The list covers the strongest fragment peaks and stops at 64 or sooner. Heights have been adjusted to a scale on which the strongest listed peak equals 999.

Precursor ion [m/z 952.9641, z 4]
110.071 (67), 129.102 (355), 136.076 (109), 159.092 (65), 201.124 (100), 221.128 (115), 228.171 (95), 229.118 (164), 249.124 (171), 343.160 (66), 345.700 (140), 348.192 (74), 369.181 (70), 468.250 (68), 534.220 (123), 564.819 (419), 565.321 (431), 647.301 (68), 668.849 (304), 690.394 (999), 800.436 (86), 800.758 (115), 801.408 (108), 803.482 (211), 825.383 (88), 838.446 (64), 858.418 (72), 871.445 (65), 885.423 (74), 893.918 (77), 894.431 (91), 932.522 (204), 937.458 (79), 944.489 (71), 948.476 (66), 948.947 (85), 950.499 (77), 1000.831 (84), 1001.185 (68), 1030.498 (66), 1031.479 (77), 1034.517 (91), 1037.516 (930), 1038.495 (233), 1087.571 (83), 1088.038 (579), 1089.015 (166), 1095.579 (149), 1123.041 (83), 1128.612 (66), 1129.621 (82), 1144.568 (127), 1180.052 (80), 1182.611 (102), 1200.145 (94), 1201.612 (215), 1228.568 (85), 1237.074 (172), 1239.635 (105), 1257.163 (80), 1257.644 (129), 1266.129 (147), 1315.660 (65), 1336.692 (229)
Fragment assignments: y6 at 690.39, y6²⁺ at 345.70, y7 +I at 803.48, y8 +E at 932.52, y9 +Y at 1095.58, y10 +S at 1182.61, y11 +G at 1239.64, y12 +P at 1336.69, y12²⁺ at 668.85, b7 at 801.41, b9 +TE at 1031.48, b15²⁺ at 858.42, b16²⁺ +A at 893.92, b17²⁺ +S at 937.46, b18²⁺ +W at 1030.50, b20²⁺ +NA at 1123.04, b21²⁺ +N at 1180.05, b22²⁺ +N at 1237.07, y19-H2O²⁺ at 1038.50, b8-NH3 at 885.42, b22-NH3²⁺ at 1228.57, precursor-H2O⁴⁺ at 948.48, internal DNL at 343.16, internal FTV at 348.19, internal PGSYE at 534.22, internal PGSYEI at 647.30, Y immonium at 136.08, W immonium at 159.09
Sequence: NC[Propionamide]DGLKVTEKDVDNLASWNANNPGSYEIPFTVAR (confidence 35%)

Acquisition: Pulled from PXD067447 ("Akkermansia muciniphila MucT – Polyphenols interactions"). This sample is of Akkermansia muciniphila ATCC BAA-835 origin. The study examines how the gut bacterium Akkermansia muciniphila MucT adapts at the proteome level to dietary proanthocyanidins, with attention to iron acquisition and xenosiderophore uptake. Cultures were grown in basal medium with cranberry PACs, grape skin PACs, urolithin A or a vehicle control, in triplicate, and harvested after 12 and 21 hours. The sample: strain: MucT (ATCC BAA-835); material: cells; medium: basal medium; treatment: vehicle control; time: 12 h. Enzymatic digestion was performed using trypsin. Recorded with HCD fragmentation (instrument: Orbitrap Exploris 480).